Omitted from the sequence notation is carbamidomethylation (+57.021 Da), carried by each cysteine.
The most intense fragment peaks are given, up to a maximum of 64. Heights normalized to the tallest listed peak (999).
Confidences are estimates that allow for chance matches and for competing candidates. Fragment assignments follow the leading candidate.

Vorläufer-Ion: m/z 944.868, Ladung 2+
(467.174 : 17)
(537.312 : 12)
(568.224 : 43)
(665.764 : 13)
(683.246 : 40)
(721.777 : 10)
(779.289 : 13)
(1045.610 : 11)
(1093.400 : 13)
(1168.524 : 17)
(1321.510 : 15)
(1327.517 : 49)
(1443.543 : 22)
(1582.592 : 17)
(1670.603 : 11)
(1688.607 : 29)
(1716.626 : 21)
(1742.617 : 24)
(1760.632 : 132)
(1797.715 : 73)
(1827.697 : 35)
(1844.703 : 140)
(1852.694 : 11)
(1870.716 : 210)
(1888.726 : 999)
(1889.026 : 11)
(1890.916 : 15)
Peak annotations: nothing assigned
Match: unknown

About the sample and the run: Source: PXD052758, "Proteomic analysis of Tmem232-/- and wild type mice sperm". Source organism: Mus musculus. Experimental condition: material: sperm from caudal epididymis; time: 8 weeks old; multiplexed genotypes: Tmem232 knockout and wild type. Proteins were subjected to digestion with trypsin. Data were collected on timsTOF Pro. Peaks come from MaxQuant's processed lists, in which most multiply charged fragments are given as 1+.